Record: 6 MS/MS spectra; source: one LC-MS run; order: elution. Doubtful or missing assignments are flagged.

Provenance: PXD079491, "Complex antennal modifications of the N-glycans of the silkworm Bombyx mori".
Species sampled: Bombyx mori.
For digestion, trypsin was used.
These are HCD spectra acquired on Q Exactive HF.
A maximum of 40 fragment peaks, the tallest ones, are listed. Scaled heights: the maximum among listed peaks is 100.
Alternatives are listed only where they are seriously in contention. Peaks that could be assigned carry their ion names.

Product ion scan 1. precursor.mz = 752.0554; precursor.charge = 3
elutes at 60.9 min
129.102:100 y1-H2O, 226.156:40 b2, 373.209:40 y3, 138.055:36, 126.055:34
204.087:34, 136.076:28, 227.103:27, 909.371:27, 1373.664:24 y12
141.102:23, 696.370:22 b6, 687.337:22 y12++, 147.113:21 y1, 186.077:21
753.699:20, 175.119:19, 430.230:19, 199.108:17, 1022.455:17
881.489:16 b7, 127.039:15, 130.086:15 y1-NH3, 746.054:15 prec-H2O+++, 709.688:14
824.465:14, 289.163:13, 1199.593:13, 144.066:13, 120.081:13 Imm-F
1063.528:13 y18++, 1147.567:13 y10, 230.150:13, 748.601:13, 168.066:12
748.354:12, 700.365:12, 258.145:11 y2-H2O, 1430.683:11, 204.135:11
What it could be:
- KPQDNLK(cam)PEGEFESPKPEK (0.35)
- other (0.65)

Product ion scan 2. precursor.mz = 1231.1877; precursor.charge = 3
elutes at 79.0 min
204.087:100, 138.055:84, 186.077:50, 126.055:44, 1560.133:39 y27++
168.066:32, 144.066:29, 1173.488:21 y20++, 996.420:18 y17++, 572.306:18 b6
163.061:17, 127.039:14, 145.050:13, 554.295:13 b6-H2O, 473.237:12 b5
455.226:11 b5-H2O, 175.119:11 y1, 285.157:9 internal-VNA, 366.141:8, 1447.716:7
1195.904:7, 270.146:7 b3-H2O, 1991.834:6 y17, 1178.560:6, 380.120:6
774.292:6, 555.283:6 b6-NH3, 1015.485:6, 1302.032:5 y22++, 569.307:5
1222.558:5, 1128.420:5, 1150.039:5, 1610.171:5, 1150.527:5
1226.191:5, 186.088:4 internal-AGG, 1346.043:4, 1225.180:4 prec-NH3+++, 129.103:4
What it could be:
- TSVNAVPATC(cam)SPC(cam)PPC(cam)PPAGGC(cam)QYC(cam)SHC(cam)NSQIR with an M+1 precursor (0.60)
- other (0.40)

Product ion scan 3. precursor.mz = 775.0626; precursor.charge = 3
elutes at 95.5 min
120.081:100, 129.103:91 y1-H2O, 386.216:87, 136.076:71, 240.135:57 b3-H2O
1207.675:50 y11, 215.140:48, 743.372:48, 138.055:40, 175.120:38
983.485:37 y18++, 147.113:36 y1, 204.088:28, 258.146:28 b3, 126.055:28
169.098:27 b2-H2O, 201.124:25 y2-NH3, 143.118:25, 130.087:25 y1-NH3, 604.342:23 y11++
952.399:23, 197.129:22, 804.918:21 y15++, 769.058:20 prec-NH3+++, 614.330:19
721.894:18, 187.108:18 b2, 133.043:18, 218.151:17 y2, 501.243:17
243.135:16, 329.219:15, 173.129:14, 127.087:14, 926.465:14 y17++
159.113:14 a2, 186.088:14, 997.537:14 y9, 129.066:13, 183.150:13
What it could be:
- VSAVNNEGQSEPLEAEHSIIAK with an M+1 precursor (0.90)
Matched intensity: 42%; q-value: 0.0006

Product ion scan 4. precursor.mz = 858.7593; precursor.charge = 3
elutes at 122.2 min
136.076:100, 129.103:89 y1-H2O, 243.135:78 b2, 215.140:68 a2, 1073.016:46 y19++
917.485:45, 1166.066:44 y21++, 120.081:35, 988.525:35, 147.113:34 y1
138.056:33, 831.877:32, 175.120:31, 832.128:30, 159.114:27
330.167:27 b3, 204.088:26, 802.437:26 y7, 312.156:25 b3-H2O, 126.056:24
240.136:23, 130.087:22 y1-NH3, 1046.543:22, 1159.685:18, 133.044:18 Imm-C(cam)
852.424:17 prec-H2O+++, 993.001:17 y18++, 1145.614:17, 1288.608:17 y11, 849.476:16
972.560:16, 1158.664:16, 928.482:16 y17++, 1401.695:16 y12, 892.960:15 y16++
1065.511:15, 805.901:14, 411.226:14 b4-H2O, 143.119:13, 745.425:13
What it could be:
- IESVC(cam)EAGNVLLEENNPESDKVK with an M+1 precursor (0.90)
Matched intensity: 49%; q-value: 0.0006

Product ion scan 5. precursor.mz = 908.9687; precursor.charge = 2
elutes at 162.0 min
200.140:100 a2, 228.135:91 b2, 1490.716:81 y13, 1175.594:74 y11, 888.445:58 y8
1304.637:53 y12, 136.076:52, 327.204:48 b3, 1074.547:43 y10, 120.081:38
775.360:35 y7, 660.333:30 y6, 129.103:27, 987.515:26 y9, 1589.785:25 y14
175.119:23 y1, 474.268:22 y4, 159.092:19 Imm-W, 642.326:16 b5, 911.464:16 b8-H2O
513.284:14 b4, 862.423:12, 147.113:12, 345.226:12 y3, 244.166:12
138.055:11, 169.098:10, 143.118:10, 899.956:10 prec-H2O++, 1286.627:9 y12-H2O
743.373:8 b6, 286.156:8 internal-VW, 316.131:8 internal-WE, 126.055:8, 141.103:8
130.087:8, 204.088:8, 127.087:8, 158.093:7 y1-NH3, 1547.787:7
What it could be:
- (cam)-GLVWETSVLDADEGIR (0.70)
- other (0.30)

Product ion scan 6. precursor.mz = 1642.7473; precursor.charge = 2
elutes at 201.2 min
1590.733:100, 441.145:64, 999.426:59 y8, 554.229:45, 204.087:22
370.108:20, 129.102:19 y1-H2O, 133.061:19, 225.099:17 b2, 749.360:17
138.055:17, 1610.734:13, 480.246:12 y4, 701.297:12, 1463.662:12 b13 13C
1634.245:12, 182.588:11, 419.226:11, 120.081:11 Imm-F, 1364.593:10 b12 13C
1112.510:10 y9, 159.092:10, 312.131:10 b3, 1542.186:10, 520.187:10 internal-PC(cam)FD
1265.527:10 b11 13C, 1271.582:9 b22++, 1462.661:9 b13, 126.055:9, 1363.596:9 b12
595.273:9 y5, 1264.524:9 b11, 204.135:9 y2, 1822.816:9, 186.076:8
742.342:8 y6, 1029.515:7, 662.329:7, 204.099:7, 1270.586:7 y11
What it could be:
- SHSYFGLNENDVVFFEQGTLPC(cam)FDFEGK with an M+1 precursor (0.45)
- SHSYFGLNENDVVFFEQ(deam)GTLPC(cam)FDFEGK (0.30)
- SHSYFGLNEN(deam)DVVFFEQGTLPC(cam)FDFEGK (0.05)
- other (0.20)